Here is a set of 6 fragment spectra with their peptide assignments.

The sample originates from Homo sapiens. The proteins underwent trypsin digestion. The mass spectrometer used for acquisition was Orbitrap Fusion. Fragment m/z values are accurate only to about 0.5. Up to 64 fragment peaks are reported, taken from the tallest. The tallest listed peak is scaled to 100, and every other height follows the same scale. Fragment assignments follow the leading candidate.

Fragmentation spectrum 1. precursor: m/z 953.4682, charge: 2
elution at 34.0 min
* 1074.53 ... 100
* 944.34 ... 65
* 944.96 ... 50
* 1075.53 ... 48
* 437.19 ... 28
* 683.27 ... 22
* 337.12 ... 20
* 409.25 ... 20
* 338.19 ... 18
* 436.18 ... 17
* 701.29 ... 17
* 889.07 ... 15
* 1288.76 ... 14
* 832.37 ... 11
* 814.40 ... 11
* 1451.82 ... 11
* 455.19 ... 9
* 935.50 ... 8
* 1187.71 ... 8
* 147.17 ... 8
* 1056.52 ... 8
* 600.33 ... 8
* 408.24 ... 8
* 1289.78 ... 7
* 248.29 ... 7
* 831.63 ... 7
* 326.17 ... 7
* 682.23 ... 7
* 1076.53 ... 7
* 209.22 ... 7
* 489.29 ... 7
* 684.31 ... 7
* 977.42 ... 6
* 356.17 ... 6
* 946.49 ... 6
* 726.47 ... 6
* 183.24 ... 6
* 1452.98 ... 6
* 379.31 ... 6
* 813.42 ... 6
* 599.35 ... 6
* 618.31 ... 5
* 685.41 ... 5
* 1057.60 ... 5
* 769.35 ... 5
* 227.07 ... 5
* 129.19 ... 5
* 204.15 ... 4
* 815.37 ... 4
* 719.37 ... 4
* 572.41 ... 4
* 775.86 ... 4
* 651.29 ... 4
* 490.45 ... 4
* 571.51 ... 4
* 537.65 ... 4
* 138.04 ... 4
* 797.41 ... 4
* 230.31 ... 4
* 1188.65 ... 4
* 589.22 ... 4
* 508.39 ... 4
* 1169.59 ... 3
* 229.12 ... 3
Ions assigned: 147.17: y1 +K, 248.29: y2 +T, 379.31: y3 +M, 508.39: y4 +E, 489.29: y8++, 1074.53: y9 +P, 1187.71: y10 +L, 1288.76: y11 +T, 1451.82: y12 +Y, 726.47: y12++, 889.07: y15++ +PQ[Deamidated]V, 227.07: b2 +EP, 356.17: b3 +Q[Deamidated], 455.19: b4 +V, 618.31: b5 +Y, 719.37: b6 +T, 832.37: b7 +L, 129.19: y1-H2O, 230.31: y2-H2O, 1056.52: y9-H2O, 1169.59: y10-H2O, 209.22: b2-H2O, 437.19: b4-H2O, 600.33: b5-H2O, 701.29: b6-H2O, 814.40: b7-H2O, 944.34: parent-H2O++, 1075.53: y9 isotope, 1188.65: y10 isotope, 1289.78: y11 isotope, 1452.98: y12 isotope
Hits:
* EPQ[Deamidated]VYTLPPSREEMTK [99%]
PTMs: deamidation on Q3 | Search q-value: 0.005 | Stretches of unproven order: P9-E12

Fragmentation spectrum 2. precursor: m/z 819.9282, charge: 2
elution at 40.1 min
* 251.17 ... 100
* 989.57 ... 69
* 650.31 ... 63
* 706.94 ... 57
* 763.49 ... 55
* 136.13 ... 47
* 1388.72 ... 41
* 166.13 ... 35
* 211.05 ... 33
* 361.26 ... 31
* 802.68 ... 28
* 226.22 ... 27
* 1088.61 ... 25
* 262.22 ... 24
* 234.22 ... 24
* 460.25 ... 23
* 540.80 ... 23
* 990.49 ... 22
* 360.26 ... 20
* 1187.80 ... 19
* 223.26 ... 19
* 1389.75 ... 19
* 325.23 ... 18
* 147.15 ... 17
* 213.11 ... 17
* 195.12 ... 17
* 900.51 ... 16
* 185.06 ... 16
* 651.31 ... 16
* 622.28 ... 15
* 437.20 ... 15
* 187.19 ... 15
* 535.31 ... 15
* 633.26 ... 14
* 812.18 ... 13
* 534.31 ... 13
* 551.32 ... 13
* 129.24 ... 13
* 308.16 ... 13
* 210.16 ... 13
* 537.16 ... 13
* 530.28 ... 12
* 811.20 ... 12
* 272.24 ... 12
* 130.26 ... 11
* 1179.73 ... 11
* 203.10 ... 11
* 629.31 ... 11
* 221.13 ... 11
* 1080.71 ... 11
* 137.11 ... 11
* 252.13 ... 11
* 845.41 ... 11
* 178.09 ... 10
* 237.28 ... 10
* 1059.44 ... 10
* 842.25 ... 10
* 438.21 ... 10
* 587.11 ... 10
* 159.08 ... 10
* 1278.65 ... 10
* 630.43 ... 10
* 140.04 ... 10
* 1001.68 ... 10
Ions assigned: 147.15: y1 +K, 262.22: y2 +D, 361.26: y3 +V, 460.25: y4 +V, 630.43: y6 +AV, 989.57: y9 +PFD, 1088.61: y10 +V, 1388.72: y13 +GQ[Deamidated]N, 763.49: y14++ +H, 251.17: b2 +IH, 308.16: b3 +G, 437.20: b4 +Q[Deamidated], 551.32: b5 +N, 650.31: b6 +V, 540.80: b10++, 1179.73: b11 +V, 1278.65: b12 +V, 534.31: b5-NH3, 633.26: b6-NH3, 223.26: a2, 622.28: a6, 811.20: parent-H2O++, 651.31: b6 isotope, 990.49: y9 isotope, 1389.75: y13 isotope
Hits:
* IHGQ[Deamidated]NVPFDAVVVDK [95%]
PTMs: deamidation on Q4 | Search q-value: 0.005 | Stretches of unproven order: P7-D9

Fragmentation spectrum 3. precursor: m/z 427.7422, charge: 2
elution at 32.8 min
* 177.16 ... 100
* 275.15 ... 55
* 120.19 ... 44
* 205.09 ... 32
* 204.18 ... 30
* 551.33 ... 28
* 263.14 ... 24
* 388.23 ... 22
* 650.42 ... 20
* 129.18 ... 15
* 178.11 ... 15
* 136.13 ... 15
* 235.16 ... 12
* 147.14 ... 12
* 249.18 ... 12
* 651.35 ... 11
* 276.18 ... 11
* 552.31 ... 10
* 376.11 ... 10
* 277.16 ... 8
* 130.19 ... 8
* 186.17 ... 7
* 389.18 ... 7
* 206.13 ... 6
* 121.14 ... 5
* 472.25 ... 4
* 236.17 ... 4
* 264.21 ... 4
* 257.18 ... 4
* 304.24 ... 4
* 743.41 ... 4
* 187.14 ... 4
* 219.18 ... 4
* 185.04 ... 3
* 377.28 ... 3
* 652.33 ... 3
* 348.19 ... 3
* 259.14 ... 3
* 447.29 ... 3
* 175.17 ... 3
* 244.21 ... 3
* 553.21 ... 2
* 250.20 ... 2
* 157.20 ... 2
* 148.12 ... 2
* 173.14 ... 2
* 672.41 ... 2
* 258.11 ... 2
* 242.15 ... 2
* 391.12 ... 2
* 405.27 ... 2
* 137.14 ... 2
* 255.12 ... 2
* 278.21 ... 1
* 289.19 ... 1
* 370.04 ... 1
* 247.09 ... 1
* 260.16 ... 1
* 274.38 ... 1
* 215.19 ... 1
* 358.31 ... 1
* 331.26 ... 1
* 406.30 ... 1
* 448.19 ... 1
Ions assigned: 147.14: y1 +K, 204.18: y2 +G, 275.15: y3 +A, 388.23: y4 +I, 551.33: y5 +Y, 650.42: y6 +V, 205.09: b2 +GF, 304.24: b3 +V, 129.18: y1-H2O, 186.17: y2-H2O, 257.18: y3-H2O, 177.16: a2, 120.19: immonium F, 136.13: immonium Y, 389.18: y4 isotope, 552.31: y5 isotope
Hits:
* GFVYIAGK [99%]
PTMs: none | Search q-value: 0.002 | Termini: one end was not made by the enzyme | Stretches of unproven order: G1-F2

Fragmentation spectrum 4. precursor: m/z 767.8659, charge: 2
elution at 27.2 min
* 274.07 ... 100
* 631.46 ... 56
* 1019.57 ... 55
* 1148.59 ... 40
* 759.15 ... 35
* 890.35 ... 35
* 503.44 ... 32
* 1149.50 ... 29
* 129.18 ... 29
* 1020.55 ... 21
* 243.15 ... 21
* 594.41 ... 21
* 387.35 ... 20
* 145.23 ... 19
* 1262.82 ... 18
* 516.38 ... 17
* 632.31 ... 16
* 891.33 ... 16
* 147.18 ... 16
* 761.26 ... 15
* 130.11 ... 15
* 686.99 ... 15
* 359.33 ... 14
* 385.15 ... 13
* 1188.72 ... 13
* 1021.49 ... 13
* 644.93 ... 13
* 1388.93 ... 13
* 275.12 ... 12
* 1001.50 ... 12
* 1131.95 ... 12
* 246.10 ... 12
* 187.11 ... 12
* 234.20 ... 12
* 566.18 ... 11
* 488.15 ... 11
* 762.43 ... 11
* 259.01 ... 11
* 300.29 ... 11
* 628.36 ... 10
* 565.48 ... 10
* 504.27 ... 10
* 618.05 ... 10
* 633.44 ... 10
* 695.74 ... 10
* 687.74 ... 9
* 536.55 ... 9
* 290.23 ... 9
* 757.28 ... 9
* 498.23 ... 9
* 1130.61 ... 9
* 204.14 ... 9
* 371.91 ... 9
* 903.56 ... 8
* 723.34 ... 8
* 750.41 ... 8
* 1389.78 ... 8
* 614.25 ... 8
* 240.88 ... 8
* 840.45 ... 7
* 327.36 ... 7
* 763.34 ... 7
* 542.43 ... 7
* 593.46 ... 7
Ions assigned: 147.18: y1 +K, 234.20: y2 +S, 503.44: y4 +RL, 761.26: y6 +EE, 890.35: y7 +E, 1019.57: y8 +Q[Deamidated], 1148.59: y9 +E, 631.46: y10++ +L, 145.23: b2 +SG, 274.07: b3 +E, 387.35: b4 +L, 516.38: b5 +E, 903.56: b8 +Q[Deamidated]EE, 1188.72: b10 +ER, 129.18: y1-H2O, 614.25: y5-H2O, 1001.50: y8-H2O, 1130.61: y9-H2O, 498.23: b5-H2O, 628.36: b6-NH3, 757.28: b7-NH3, 246.10: a3, 359.33: a4, 759.15: parent-H2O++, 504.27: y4 isotope, 891.33: y7 isotope, 1020.55: y8 isotope, 1149.50: y9 isotope
Hits:
* SGELEQ[Deamidated]EEERLSK [98%]
PTMs: deamidation on Q6 | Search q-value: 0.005 | Stretches of unproven order: S1-G2

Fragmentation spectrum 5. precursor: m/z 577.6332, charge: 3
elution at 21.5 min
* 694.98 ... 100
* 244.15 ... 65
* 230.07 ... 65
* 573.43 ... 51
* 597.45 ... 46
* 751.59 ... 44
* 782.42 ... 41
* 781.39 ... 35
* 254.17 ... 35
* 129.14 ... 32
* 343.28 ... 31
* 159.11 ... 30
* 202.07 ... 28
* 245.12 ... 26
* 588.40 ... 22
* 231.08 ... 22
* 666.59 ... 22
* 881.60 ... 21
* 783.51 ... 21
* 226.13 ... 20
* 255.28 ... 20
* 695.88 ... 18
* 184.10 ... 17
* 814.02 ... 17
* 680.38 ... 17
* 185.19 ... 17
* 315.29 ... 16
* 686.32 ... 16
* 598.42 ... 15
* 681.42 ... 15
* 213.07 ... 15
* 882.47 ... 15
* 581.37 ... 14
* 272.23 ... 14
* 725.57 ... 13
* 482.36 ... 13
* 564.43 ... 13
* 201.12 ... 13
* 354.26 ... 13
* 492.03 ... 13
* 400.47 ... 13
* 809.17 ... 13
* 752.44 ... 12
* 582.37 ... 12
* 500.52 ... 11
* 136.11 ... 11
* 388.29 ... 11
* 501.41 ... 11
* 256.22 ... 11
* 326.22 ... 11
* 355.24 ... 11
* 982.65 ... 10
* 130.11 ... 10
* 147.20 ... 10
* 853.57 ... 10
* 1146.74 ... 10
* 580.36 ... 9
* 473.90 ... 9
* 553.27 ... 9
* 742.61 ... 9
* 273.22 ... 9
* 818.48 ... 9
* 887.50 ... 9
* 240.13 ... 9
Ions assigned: 147.20: y1 +K, 244.15: y2 +P, 315.29: y3 +A, 500.52: y5 +GK, 597.45: y6 +P, 725.57: y7 +K, 853.57: y8 +Q, 982.65: y9 +Q[Deamidated], 492.03: y9++, 573.43: y10++ +Y, 666.59: y11++ +W, 694.98: y12++ +G, 751.59: y13++ +L, 809.17: y14++ +D, 230.07: b2 +ND, 343.28: b3 +L, 129.14: y1-H2O, 226.13: y2-H2O, 482.36: y5-H2O, 580.36: y6-NH3, 213.07: b2-NH3, 326.22: b3-NH3, 202.07: a2, 136.11: immonium Y, 159.11: immonium W, 598.42: y6 isotope
Hits:
* NDLGWYQ[Deamidated]QKPGKAPK [90%]
* NDLGWYQQ[Deamidated]KPGKAPK [5%]
PTMs: deamidation on Q7 | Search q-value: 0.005 | Stretches of unproven order: G11-K12

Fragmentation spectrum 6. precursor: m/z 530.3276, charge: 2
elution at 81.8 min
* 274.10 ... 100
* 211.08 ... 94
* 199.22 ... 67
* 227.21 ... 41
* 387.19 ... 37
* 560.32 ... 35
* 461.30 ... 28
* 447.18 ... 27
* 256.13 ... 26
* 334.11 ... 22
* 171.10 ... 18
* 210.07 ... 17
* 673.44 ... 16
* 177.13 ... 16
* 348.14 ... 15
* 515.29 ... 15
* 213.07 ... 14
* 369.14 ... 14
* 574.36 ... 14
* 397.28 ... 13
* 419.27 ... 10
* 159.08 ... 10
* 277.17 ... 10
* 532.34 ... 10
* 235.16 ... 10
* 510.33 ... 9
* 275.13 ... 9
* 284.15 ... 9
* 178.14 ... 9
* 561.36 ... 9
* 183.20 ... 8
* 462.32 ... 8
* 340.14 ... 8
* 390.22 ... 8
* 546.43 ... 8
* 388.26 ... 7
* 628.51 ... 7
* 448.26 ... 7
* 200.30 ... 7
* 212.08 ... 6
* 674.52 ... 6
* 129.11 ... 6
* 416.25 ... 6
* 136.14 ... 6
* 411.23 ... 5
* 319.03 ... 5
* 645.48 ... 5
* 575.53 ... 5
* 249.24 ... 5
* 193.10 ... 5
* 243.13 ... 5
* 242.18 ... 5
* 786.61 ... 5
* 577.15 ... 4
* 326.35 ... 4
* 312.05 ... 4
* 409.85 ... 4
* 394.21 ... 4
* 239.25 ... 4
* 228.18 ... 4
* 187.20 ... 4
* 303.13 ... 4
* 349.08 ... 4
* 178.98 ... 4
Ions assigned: 177.13: y2 +TG, 274.10: y3 +P, 387.19: y4 +L, 227.21: b2 +LL, 574.36: b5 +IYA, 673.44: b6 +V, 786.61: b7 +L, 159.08: y2-H2O, 256.13: y3-H2O, 369.14: y4-H2O, 199.22: a2, 645.48: a6, 136.14: immonium Y, 388.26: y4 isotope, 575.53: b5 isotope, 674.52: b6 isotope
Hits:
* LLIYAVLPTG [99%]
PTMs: none | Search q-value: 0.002 | Termini: one end was not made by the enzyme | Stretches of unproven order: I3-A5, T9-G10